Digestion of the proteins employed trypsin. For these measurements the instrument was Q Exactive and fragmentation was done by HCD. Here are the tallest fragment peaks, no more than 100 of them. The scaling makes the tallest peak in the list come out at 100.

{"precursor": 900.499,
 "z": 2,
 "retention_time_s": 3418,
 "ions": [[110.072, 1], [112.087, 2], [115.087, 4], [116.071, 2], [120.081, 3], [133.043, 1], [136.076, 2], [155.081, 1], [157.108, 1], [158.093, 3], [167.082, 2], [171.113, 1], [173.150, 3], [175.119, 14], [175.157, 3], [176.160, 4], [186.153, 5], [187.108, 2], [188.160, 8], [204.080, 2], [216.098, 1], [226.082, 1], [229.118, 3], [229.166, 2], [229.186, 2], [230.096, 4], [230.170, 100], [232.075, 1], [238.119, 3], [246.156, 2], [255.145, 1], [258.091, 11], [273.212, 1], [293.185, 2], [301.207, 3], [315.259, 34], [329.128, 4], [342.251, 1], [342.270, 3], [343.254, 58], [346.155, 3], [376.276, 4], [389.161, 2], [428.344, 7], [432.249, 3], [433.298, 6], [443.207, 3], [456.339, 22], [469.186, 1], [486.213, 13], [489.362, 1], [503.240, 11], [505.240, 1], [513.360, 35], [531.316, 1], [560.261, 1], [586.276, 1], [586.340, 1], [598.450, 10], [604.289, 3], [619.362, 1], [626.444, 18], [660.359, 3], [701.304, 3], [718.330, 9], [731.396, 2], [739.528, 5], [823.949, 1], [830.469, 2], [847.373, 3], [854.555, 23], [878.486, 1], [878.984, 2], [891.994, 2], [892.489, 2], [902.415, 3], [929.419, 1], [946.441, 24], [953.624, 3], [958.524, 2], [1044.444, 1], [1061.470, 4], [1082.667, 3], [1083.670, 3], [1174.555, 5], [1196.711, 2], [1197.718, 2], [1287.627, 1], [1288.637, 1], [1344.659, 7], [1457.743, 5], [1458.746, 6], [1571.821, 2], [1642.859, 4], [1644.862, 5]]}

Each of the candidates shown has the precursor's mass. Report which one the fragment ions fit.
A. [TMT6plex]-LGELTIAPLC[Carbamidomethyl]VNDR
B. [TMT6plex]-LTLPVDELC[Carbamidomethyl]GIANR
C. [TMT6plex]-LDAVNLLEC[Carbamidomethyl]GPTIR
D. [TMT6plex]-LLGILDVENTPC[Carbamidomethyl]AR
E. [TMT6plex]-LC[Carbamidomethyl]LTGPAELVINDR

D; [TMT6plex]-LLGILDVENTPC[Carbamidomethyl]AR. Compare the matched b and y ions: 3 for A, 3 for B, 3 for C, 21 for D and 3 for E.

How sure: almost certain
Explained peaks: {"175.119": "y_1", "246.156": "y_2", "503.240": "y_4", "604.289": "y_5", "718.330": "y_6", "847.373": "y_7", "946.441": "y_8", "1061.470": "y_9", "1174.555": "y_10", "1287.627": "y_11", "1344.659": "y_12", "1457.743": "y_13", "343.254": "b_1", "456.339": "b_2", "513.360": "b_3", "626.444": "b_4", "739.528": "b_5", "854.555": "b_6", "953.624": "b_7", "1082.667": "b_8", "1196.711": "b_9", "157.108": "y_1-H2O", "158.093": "y_1-NH3", "389.161": "y_3-NH3", "486.213": "y_4-NH3", "586.276": "y_5-H2O", "701.304": "y_6-NH3", "929.419": "y_8-NH3", "1044.444": "y_9-NH3", "315.259": "a_1", "428.344": "a_2", "598.450": "a_4", "891.994": "prec-NH3²⁺", "171.113": "int LG", "204.080": "int C[Carbamidomethyl]A-CO", "216.098": "int NT", "229.118": "int LD", "230.096": "int PC[Carbamidomethyl]-CO", "232.075": "int C[Carbamidomethyl]A", "258.091": "int PC[Carbamidomethyl]", "329.128": "int PC[Carbamidomethyl]A", "112.087": "imm. R-NH3", "133.043": "imm. C(cam)", "230.170": "cleaved tag", "892.489": "prec-NH3²⁺ M+1", "1083.670": "b_8 M+1", "1197.718": "b_9 M+1", "1288.637": "y_11 M+1", "1458.746": "y_13 M+1"}